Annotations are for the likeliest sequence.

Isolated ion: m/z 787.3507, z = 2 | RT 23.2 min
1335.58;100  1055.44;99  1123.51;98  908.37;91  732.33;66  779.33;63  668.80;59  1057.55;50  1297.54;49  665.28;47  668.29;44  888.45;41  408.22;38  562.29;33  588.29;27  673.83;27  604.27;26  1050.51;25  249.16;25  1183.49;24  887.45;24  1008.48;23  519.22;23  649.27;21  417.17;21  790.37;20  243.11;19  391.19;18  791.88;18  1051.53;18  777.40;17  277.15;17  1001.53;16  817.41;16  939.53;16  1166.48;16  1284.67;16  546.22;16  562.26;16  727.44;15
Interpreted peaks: 249.16 -> a2, 277.15 -> b2, 391.19 -> b3, 519.22 -> y8-H2O^2+, 649.27 -> y10^2+, 665.28 -> y5, 779.33 -> y6, 908.37 -> y7, 1055.44 -> y8, 1166.48 -> y9-NH3, 1183.49 -> y9, 1297.54 -> y10
Possible identities:
* YLNQFENC(cam)C(cam)GLR (prob. 0.99)
Monoisotopic mass: 1572.6813 Da; Precursor neutral mass: 1572.687 Da; Residues the ladder does not order: Y1-L2, C8-R12
Probably co-isolated: GAGTGGLGLAVEGPSEAK, charge 2, m/z 785.91; its peaks: 588.29 -> y6, 887.45 -> y9, 1057.55 -> y11, 1284.67 -> y14

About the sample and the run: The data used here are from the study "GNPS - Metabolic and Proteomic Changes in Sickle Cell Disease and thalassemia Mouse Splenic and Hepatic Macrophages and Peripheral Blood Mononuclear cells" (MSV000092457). Source species: Mus musculus. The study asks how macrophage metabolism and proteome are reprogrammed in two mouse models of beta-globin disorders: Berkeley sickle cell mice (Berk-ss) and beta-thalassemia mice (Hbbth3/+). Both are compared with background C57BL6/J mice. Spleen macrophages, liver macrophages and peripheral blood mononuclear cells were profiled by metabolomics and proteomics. Sample details: material: spleen macrophages; health: beta-thalassemia; genotype: Hbbth3/+ (heterozygous beta1/beta2 globin deletion). Cleavage enzyme: trypsin. The mass spectrometer was timsTOF Pro 2.